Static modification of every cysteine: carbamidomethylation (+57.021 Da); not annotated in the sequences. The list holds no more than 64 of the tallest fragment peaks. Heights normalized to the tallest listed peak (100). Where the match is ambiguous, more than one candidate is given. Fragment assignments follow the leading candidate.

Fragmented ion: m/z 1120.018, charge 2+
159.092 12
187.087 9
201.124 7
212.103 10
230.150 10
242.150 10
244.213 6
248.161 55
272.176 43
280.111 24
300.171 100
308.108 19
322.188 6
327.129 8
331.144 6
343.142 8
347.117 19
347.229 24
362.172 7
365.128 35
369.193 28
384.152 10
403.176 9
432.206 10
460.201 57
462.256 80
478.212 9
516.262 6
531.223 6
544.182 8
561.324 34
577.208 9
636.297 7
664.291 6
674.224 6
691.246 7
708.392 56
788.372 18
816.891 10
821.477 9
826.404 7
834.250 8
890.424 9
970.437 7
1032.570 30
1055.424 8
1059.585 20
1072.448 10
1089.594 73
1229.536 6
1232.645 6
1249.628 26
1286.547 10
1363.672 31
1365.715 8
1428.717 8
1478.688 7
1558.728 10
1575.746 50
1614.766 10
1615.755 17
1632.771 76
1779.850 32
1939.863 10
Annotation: y_2 +TK at 248.161; y_3 +V at 347.229; y_4 +D at 462.256; y_5 +V at 561.324; y_6 +F at 708.392; y_7 +L at 821.477; y_9 +PN at 1032.570; y_10 +G at 1089.594; y_11 +C at 1249.628; y_12 +N at 1363.672; y_13 +D at 1478.688; y_14 +P at 1575.746; y_14^2 at 788.372; y_15 +G at 1632.771; y_15^2 at 816.891; y_16 +F at 1779.850; y_16^2 at 890.424; y_17 +C at 1939.863; y_17^2 at 970.437; b_2 +IW at 300.171; b_3 +C at 460.201; b_5 +FG at 664.291; y_2-18 at 230.150; y_14-17 at 1558.728; y_15-18 at 1614.766; y_15-17 at 1615.755; a_2 at 272.176; a_3 at 432.206; a_5 at 636.297; internal VT at 201.124; internal PN at 212.103; internal CF-28 at 280.111; internal CF at 308.108; internal PDN at 327.129; internal WC at 347.117; internal FVD at 362.172; internal CFG at 365.128; internal GPDN at 384.152; internal PDNCG at 544.182; imm. W at 159.092
Rank 1: IWCFGPDNCGPNLFVDVTK
Conf.: confident
Not ruled out: n/a
Chemical formula: C101H147N25O29S2
Residues the ladder does not order: I1-W2, P11-N12, T18-K19

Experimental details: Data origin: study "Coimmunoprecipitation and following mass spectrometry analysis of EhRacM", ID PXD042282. The sample analysed here came from Entamoeba histolytica HM-1:IMSS. Experimental condition: strain: HM-1:IMSS; material: trophozoites; genotype: HA-EhRacM overexpression; treatment: DSP crosslinking; medium: BIS medium; extract: anti-HA co-immunoprecipitation eluate. Proteins were cut into peptides with trypsin. Data acquired on Orbitrap Fusion Lumos.